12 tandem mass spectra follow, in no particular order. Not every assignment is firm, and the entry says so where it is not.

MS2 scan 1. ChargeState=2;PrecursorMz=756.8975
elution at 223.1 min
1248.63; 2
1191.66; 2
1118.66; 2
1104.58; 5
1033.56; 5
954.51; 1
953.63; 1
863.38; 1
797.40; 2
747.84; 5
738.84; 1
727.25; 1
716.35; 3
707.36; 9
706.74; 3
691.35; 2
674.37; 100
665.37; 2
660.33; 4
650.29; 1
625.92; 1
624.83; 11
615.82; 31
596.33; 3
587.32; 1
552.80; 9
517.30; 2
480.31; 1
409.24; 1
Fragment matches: 409.24 = y4, 797.40 = y8, 587.32 = b4, 716.35 = b5, 1033.56 = b8, 1104.58 = b9, 1191.66 = b10, 1248.63 = b11, 747.84 = precursor-H2O++
First choice: (+229.16)-ANATEFGLASGVF (confidence 90%)
Calculated mass: 1511.7823 Da
Neutral mass: 1511.780 Da
Peptide ends: one end was not made by the enzyme

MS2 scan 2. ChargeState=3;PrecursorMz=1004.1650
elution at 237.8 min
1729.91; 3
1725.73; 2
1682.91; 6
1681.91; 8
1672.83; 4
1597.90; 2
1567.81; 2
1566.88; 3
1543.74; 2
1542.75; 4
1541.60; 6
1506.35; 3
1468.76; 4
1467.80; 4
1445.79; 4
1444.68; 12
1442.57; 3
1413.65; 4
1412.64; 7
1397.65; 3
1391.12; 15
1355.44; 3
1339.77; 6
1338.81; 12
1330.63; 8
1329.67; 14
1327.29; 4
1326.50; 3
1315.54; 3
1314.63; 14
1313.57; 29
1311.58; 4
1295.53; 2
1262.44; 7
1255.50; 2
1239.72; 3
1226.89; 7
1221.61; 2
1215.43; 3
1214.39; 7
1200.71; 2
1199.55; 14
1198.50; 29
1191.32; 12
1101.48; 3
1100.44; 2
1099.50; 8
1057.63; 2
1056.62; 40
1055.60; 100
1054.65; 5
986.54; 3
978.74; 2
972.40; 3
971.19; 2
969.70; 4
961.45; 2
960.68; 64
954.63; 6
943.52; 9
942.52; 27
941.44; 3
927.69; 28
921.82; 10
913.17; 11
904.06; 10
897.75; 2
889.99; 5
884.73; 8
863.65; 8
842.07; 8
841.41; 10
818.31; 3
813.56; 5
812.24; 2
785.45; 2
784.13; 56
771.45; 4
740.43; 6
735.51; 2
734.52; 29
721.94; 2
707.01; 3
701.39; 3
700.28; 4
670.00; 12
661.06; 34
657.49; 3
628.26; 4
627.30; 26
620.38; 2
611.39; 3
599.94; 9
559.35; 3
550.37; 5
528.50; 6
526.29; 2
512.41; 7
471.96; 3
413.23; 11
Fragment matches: 559.35 = y6, 1329.67 = y14, 1444.68 = y15, 1672.83 = y17, 813.56 = b5, 942.52 = b6, 1055.60 = b7, 1239.72 = b9, 1338.81 = b10, 670.00 = b10++, 1467.80 = b11, 734.52 = b11++, 1566.88 = b12, 784.13 = b12++, 1681.91 = b13, 841.41 = b13++, 889.99 = b14++, 1191.32 = b20++, 1391.12 = b25++, 1221.61 = b9-H2O, 943.52 = b6 isotope, 1056.62 = b7 isotope, 1330.63 = y14 isotope, 1339.77 = b10 isotope, 1445.79 = y15 isotope, 1468.76 = b11 isotope, 1567.81 = b12 isotope, 1682.91 = b13 isotope
First choice: (+229.16)-QVQDLELPSVEVDPC(+57.02)GDAQAAAEGAVL (confidence 90%)
Calculated mass: 3009.4804 Da
Neutral mass: 3009.473 Da
Peptide ends: one end was not made by the enzyme

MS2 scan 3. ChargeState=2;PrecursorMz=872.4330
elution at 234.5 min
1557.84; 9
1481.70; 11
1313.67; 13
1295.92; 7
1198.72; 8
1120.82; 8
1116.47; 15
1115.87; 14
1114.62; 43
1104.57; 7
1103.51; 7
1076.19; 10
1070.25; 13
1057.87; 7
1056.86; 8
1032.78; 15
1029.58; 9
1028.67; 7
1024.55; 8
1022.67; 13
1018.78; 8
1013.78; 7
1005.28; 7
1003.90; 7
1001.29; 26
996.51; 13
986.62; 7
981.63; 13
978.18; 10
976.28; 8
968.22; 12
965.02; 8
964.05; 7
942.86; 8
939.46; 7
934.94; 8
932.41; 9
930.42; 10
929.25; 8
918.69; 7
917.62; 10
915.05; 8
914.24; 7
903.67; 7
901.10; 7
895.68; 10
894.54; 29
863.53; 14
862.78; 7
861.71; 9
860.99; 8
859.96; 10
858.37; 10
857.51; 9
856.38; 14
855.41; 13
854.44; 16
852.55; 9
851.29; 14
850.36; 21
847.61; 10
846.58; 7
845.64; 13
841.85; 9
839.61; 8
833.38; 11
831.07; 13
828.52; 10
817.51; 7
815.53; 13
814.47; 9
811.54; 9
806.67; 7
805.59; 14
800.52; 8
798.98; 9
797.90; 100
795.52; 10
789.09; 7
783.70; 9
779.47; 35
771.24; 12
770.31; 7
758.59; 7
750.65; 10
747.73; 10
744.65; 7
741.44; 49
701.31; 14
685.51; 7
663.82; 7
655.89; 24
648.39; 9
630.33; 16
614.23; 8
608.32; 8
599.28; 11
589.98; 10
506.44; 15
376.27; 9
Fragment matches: 850.36 = y8, 648.39 = b4, 795.52 = b5, 894.54 = b6, 981.63 = b7, 1198.72 = b9, 1313.67 = b10, 1481.70 = b12, 630.33 = b4-H2O, 863.53 = precursor-H2O++, 851.29 = y8 isotope, 895.68 = b6 isotope
First choice: (+229.16)-VVGYFVSGC(+57.02)DPAIM (confidence 90%)
Calculated mass: 1742.8575 Da
Neutral mass: 1742.851 Da
Peptide ends: one end was not made by the enzyme

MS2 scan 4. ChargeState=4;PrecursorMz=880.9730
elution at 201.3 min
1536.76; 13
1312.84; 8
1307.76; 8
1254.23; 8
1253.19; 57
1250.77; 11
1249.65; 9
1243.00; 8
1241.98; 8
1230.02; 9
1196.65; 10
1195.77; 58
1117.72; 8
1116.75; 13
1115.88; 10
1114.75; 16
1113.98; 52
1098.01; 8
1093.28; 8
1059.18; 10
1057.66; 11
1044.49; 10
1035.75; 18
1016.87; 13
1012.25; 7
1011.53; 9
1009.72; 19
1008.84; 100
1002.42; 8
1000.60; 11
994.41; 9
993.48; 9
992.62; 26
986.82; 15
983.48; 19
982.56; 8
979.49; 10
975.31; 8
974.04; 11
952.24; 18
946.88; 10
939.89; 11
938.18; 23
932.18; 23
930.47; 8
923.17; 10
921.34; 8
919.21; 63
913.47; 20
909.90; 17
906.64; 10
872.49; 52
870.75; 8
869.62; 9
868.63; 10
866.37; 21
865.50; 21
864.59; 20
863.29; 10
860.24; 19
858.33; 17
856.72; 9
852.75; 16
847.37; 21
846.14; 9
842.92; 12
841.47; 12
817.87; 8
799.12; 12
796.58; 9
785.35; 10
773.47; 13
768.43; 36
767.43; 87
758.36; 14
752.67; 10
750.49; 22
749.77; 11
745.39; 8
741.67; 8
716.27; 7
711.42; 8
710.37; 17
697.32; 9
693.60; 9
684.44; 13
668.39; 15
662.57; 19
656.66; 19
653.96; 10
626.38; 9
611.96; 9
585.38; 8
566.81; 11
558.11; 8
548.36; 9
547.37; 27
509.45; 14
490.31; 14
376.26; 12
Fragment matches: 376.26 = y1, 490.31 = y2, 547.37 = y3, 710.37 = y4, 767.43 = y5, 509.45 = y7++, 585.38 = b3, 684.44 = b4, 785.35 = b5, 1249.65 = b9, 1536.76 = b12, 847.37 = b13++, 1008.84 = b16++, 1057.66 = b17++, 1113.98 = b18++, 1195.77 = b19++, 919.21 = b22+++, 930.47 = b6-H2O, 548.36 = y3 isotope, 711.42 = y4 isotope, 768.43 = y5 isotope
First choice: (+229.16)-ELLVTYGEDTADR(+0.98)PLLPIYNHLGYGNK(+229.16) (confidence 50%); or (+229.16)-ELLVTYGEDTADRPLLPIYN(+0.98)HLGYGNK(+229.16) (confidence 25%); or (+229.16)-ELLVTYGEDTADRPLLPIYNHLGYGNK(+229.16) via the M+1 peak (confidence 5%); or other (confidence 20%)
Neutral mass: 3519.863 Da

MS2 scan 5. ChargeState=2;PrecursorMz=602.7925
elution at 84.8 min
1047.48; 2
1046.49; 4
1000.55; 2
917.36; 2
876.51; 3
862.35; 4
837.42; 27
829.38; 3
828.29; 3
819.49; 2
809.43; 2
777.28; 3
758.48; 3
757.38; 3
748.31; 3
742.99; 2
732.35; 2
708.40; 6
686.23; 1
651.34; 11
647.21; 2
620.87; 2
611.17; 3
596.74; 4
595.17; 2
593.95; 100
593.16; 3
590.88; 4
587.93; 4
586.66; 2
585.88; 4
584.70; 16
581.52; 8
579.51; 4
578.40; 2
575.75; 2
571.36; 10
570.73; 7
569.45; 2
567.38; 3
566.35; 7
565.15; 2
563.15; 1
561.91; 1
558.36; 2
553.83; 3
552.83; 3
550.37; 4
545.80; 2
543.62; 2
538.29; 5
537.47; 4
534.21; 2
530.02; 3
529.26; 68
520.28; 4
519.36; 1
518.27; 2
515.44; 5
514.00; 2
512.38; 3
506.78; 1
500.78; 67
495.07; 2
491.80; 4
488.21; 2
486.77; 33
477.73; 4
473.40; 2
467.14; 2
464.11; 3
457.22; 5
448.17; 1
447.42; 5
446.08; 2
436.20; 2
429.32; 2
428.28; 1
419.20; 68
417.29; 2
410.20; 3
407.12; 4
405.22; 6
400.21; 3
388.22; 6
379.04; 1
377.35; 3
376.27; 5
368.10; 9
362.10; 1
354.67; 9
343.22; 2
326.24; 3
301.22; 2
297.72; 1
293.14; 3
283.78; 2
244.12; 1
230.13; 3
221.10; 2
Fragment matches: 368.10 = y3, 611.17 = y6, 748.31 = y7, 862.35 = y9, 343.22 = b1, 400.21 = b2, 457.22 = b3, 651.34 = b5, 708.40 = b6, 354.67 = b6++, 837.42 = b7, 419.20 = b7++, 500.78 = b8++, 529.26 = b9++, 593.16 = y6-H2O, 429.32 = a3, 566.35 = a4, 593.95 = precursor-H2O++
First choice: (+229.16)-IGGHGGEYGE (confidence 99%)
Calculated mass: 1203.5723 Da
Neutral mass: 1203.570 Da
Peptide ends: one end was not made by the enzyme

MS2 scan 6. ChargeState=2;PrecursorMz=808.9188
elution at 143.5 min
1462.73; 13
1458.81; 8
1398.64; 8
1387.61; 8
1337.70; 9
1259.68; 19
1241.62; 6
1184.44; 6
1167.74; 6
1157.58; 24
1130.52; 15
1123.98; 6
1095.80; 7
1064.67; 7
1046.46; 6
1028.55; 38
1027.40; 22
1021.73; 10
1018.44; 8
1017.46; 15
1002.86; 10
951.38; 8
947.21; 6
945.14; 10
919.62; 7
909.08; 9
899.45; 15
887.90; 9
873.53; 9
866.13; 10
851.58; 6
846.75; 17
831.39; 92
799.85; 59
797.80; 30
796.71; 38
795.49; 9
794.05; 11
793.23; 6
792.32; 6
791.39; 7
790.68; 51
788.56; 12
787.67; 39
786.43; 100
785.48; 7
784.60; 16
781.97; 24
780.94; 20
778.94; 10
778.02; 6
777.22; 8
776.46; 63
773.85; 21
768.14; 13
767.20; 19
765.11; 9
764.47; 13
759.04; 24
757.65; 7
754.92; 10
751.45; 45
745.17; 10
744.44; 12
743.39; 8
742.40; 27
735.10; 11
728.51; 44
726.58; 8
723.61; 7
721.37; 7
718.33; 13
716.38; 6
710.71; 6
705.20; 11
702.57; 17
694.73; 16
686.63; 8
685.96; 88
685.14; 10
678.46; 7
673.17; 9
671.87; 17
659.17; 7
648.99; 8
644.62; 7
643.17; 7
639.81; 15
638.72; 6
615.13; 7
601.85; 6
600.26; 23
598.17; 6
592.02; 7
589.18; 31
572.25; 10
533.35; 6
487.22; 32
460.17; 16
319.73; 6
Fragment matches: 460.17 = y4, 589.18 = y5, 718.33 = y6, 831.39 = y7, 1017.46 = y9, 1130.52 = y10, 1259.68 = y11, 487.22 = b2, 600.26 = b3, 786.43 = b5, 899.45 = b6, 1028.55 = b7, 1157.58 = b8, 685.96 = b10++, 742.40 = b11++, 1241.62 = y11-H2O, 572.25 = y5-NH3 or a3, 799.85 = precursor-H2O++, 1018.44 = y9 isotope
First choice: (+229.16)-QEIADIEEGRID (confidence 99%)
Calculated mass: 1615.8256 Da
Neutral mass: 1615.823 Da
Peptide ends: one end was not made by the enzyme

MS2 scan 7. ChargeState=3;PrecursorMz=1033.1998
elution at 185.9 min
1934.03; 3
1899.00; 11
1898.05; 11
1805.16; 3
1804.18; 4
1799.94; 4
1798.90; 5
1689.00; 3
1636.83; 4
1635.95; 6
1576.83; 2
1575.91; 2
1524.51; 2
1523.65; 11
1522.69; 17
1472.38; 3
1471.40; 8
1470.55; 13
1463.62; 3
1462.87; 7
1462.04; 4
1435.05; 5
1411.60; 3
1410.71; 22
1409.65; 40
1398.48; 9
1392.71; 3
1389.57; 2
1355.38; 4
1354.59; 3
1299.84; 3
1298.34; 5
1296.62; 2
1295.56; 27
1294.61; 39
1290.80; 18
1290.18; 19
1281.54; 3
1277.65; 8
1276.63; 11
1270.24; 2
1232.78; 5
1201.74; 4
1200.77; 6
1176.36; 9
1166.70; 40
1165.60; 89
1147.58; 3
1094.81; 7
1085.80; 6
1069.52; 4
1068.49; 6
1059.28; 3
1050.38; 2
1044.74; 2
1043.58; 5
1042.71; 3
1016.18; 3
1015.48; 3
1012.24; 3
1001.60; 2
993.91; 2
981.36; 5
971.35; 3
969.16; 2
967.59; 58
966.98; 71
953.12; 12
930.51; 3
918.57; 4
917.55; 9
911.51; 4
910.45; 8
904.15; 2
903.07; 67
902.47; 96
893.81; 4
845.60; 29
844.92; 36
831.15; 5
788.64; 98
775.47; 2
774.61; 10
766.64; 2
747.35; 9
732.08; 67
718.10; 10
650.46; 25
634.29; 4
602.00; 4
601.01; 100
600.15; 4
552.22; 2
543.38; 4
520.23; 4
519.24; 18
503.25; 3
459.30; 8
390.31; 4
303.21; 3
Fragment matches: 303.21 = y2, 519.24 = y4, 634.29 = y5, 747.35 = y6, 910.45 = y7, 981.36 = y8, 1068.49 = y9, 1165.60 = y10, 1294.61 = y11, 1409.65 = y12, 1522.69 = y13, 1635.95 = y14, 1798.90 = y15, 1898.05 = y16, 1042.71 = y18++, 1298.34 = y21++, 390.31 = b1, 503.25 = b2, 917.55 = b4, 459.30 = b4++, 1200.77 = b7, 601.01 = b7++, 1299.84 = b8, 650.46 = b8++, 1462.87 = b9, 732.08 = b9++, 1575.91 = b10, 788.64 = b10++, 1689.00 = b11, 844.92 = b11++, 902.47 = b12++, 966.98 = b13++, 1059.28 = b15++, 1094.81 = b16++, 1176.36 = b17++, 1232.78 = b18++, 1290.18 = b19++, 1398.48 = b21++, 1147.58 = y10-H2O, 1276.63 = y11-H2O, 520.23 = y4 isotope, 911.51 = y7 isotope, 918.57 = b4 isotope, 1069.52 = y9 isotope, 1166.70 = y10 isotope, 1201.74 = b7 isotope, 1277.65 = y11-H2O isotope, 1295.56 = y11 isotope, 1410.71 = y12 isotope, 1523.65 = y13 isotope, 1576.83 = b10 isotope, 1636.83 = y14 isotope, 1799.94 = y15 isotope, 1899.00 = y16 isotope
First choice: (+229.16)-C(+57.02)LGK(+229.16)PADVYLIDEPSAYLDSEQR (confidence 99%)
Calculated mass: 3096.5843 Da
Neutral mass: 3096.578 Da
Peptide ends: one end was not made by the enzyme

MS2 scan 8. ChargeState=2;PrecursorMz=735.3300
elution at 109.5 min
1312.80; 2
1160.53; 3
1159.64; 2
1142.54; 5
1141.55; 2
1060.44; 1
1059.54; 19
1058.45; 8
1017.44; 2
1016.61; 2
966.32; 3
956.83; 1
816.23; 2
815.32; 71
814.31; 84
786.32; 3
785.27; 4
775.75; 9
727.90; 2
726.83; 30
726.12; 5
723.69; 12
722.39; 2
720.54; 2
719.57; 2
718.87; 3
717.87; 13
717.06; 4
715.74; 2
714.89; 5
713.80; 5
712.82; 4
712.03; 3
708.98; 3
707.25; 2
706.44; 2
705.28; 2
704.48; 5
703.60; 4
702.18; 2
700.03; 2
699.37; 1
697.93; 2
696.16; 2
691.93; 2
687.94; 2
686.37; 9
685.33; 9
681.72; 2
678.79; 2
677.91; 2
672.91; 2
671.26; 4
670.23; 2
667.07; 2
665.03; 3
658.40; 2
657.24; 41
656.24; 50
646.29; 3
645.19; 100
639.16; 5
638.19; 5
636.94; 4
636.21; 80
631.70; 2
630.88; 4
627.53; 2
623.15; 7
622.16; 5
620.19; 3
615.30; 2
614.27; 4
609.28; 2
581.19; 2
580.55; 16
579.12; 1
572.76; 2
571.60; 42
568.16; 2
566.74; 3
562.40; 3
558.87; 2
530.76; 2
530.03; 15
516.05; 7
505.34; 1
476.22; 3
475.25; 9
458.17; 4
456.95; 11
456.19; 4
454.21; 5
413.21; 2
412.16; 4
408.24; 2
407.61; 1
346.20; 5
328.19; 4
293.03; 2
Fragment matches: 412.16 = y3, 656.24 = y5, 785.27 = y6, 454.21 = b2, 614.27 = b3, 685.33 = b4, 814.31 = b5, 1058.45 = b7, 530.03 = b7++, 580.55 = b8++, 645.19 = b9++, 293.03 = y2-H2O, 638.19 = y5-H2O, 1141.55 = b8-H2O, 615.30 = b3 isotope
First choice: (+229.16)-SHC(+57.02)AEPFTEY (confidence 99%)
Calculated mass: 1468.6496 Da
Neutral mass: 1468.645 Da
Peptide ends: one end was not made by the enzyme

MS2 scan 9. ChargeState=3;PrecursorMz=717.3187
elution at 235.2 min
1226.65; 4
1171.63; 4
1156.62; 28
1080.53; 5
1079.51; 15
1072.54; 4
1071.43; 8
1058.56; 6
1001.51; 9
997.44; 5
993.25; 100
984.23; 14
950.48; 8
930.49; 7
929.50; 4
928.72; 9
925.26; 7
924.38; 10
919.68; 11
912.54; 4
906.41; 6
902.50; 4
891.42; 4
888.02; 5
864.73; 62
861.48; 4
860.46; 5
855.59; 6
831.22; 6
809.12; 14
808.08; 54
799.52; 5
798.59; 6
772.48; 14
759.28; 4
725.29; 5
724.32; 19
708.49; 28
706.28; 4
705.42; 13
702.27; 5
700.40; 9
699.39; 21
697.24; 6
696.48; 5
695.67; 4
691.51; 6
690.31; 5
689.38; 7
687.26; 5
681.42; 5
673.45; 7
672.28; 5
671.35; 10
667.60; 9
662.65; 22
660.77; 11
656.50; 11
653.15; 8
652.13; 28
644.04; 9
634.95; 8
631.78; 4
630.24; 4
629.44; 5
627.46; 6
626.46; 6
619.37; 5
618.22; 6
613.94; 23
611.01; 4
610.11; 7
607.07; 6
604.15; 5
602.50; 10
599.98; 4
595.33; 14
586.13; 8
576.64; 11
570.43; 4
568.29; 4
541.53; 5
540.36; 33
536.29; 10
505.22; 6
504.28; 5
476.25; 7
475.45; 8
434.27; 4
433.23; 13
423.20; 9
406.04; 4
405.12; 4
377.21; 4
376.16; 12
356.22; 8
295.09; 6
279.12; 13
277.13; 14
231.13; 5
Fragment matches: 295.09 = y2, 423.20 = y3, 536.29 = y4, 924.38 = y8, 1071.43 = y9, 595.33 = b3, 724.32 = b4, 950.48 = b6, 1079.51 = b7, 540.36 = b7++, 1226.65 = b8, 613.94 = b8++, 671.35 = b9++, 772.48 = b11++, 808.08 = b12++, 864.73 = b13++, 928.72 = b14++, 993.25 = b15++, 277.13 = y2-H2O, 919.68 = b14-H2O++, 725.29 = b4 isotope, 925.26 = y8 isotope, 1072.54 = y9 isotope, 1080.53 = b7 isotope
First choice: (+229.16)-FAM(+15.99)EPEEFDSDALQEF (confidence 90%)
Calculated mass: 2148.9401 Da
Neutral mass: 2148.934 Da
Peptide ends: one end was not made by the enzyme

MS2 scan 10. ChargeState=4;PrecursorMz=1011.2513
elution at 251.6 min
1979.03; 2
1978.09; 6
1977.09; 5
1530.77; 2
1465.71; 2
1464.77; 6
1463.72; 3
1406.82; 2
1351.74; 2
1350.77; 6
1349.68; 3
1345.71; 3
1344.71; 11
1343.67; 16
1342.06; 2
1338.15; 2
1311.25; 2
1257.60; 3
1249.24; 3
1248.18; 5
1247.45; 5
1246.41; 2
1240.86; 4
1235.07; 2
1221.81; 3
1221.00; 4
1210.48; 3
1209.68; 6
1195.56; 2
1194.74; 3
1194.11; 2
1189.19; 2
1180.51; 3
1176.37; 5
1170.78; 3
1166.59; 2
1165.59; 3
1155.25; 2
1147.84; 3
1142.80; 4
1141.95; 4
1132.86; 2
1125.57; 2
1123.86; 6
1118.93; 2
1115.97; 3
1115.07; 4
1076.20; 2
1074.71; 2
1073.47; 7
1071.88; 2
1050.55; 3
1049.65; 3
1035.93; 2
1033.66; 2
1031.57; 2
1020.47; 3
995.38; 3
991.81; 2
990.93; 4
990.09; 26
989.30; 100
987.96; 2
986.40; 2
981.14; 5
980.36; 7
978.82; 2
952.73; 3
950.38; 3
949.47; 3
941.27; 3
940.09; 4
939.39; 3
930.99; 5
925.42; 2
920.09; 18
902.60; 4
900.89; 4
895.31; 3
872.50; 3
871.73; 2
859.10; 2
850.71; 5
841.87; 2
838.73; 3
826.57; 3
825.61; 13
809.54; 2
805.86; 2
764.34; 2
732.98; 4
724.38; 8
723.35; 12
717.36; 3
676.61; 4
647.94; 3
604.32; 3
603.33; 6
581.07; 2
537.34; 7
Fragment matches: 603.33 = y6, 717.36 = y7, 902.60 = y9, 1031.57 = y10, 1343.67 = y13, 1050.55 = b8, 1165.59 = b9, 1464.77 = b11, 825.61 = b13++, 1977.09 = b16, 989.30 = b16++, 1166.59 = b9 isotope, 1344.71 = y13 isotope, 1465.71 = b11 isotope, 1978.09 = b16 isotope
First choice: (+229.16)-LFATEATSDWLNANNVPATPVAWPSQEGQNPSLSSI (confidence 90%)
Calculated mass: 4040.9959 Da
Neutral mass: 4040.976 Da
Peptide ends: one end was not made by the enzyme

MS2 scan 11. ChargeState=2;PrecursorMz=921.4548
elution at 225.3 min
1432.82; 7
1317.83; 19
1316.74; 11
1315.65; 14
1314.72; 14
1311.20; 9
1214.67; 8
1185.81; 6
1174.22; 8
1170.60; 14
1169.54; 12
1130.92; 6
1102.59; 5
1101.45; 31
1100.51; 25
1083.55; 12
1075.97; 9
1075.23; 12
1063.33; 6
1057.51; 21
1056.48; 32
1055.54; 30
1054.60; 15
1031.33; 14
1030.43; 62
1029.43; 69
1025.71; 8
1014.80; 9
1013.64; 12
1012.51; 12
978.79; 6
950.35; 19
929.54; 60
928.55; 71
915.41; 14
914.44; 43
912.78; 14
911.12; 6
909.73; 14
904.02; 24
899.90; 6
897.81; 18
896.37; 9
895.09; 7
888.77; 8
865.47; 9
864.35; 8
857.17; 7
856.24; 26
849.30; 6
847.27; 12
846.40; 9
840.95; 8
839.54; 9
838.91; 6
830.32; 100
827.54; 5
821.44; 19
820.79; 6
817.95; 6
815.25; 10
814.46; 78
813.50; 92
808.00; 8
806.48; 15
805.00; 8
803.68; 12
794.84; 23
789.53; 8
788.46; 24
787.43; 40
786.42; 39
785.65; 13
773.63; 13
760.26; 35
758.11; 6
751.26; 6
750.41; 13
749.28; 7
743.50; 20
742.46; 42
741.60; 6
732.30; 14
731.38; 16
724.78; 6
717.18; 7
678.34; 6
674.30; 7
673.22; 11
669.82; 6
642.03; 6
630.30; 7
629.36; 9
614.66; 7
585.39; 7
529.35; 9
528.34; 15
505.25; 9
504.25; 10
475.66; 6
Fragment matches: 673.22 = y6, 760.26 = y7, 914.44 = y9, 1029.43 = y10, 1100.51 = y11, 1314.72 = y13, 528.34 = b3, 629.36 = b4, 742.46 = b5, 813.50 = b6, 928.55 = b7, 1025.71 = b8, 1169.54 = b10, 896.37 = y9-H2O, 1054.60 = a9, 743.50 = b5 isotope, 915.41 = y9 isotope, 1315.65 = y13 isotope
First choice: (+229.16)-GIQTLADPGSFDSSAF (confidence 99%)
Calculated mass: 1840.9046 Da
Neutral mass: 1840.895 Da
Peptide ends: one end was not made by the enzyme

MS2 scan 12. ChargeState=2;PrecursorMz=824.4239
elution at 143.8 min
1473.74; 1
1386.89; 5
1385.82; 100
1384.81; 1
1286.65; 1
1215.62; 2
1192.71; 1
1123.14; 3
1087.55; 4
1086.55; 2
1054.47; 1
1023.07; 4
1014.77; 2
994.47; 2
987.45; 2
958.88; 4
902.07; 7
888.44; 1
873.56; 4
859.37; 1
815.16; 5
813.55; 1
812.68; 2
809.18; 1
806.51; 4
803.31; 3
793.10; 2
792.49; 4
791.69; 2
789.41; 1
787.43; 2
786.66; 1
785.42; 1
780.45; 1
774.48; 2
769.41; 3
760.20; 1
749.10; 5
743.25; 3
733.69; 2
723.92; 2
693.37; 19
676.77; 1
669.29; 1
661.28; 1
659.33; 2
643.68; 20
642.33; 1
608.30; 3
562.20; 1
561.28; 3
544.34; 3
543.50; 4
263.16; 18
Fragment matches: 263.16 = y2, 1086.55 = b10, 1385.82 = b13, 769.41 = b7-H2O, 1386.89 = b13 isotope
First choice: (+229.16)-GTEAAGATVVEAVPM(+15.99) (confidence 98%)
Calculated mass: 1646.8388 Da
Neutral mass: 1646.833 Da
Peptide ends: one end was not made by the enzyme

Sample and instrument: This one is from Rattus norvegicus. Rats were fed a choline-deficient L-amino acid-defined (CDAA) diet with cholesterol to induce NASH or a choline-supplemented (CSAA) control diet, and liver and plasma were profiled by TMT proteomics at 12 weeks to find fibrosis-predictive plasma biomarkers. Healthy and diseased animals were distributed equally across TMT plexes, and the results were integrated with liver RNA-Seq and histology. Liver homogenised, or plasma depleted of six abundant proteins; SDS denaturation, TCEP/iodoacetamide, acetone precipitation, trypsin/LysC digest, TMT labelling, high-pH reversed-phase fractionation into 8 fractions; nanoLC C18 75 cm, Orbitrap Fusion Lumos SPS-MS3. Experimental condition: strain: Han Wistar (RjHan:WI); time: 12 weeks on diet; diet: CDAA and CSAA animals mixed in one TMT plex. enzyme=trypsin. MS2 spectra: CID, acquired on Orbitrap Fusion Lumos. Fragment tolerance: 0.5 m/z.